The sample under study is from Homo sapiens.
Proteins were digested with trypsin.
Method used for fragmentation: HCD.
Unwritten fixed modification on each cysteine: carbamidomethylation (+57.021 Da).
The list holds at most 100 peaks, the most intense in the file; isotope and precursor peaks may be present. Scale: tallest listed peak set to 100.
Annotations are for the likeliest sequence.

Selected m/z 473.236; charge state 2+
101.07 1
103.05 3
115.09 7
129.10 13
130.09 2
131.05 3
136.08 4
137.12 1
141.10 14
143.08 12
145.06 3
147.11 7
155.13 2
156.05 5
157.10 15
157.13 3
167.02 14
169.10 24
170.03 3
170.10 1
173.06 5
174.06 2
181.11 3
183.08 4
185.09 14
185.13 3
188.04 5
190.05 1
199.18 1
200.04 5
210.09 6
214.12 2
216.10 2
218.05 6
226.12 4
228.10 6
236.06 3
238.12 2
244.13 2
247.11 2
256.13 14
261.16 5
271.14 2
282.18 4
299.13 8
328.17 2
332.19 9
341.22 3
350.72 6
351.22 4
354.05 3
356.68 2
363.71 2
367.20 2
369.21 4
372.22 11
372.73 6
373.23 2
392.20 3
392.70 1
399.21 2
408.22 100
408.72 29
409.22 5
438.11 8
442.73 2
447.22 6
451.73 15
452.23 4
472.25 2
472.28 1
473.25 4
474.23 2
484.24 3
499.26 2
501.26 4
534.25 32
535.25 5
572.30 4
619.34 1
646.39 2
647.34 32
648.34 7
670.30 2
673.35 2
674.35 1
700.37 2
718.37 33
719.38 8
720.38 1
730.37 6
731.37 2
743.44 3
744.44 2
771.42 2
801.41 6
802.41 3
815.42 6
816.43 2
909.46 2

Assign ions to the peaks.
147.11 -> y1, 261.16 -> y2, 332.19 -> y3, 447.22 -> y4, 534.25 -> y5, 647.34 -> y6, 718.37 -> y7, 815.42 -> y8, 408.22 -> y8++, 131.05 -> b1, 228.10 -> b2, 299.13 -> b3, 129.10 -> y1-H2O, 130.09 -> y1-NH3, 244.13 -> y2-NH3, 399.21 -> y8-H2O++, 210.09 -> b2-H2O, 103.05 -> a1, 271.14 -> a3, 141.10 -> int PA-CO, 157.13 -> int AL-CO, 169.10 -> int PA, 185.13 -> int AL, 282.18 -> int PAL, 369.21 -> int PALS, 484.24 -> int PALSD, 170.10 -> int PA iso1, 408.72 -> y8++ iso1, 409.22 -> y8++ iso2, 535.25 -> y5 iso1, 648.34 -> y6 iso1, 719.38 -> y7 iso1, 720.38 -> y7 iso2, 816.43 -> y8 iso1

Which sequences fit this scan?
[Carbamyl]-SPALSDANK
Posterior probability: 99%

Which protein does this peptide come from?
DNA mismatch repair protein Msh6 (MSH6, P52701), residues 14 to 22.

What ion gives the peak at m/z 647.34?
The ion at m/z 647.34 is y6, corresponding to the last 6 residues (LSDANK), charge 1+.

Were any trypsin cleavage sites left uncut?
The peptide contains none.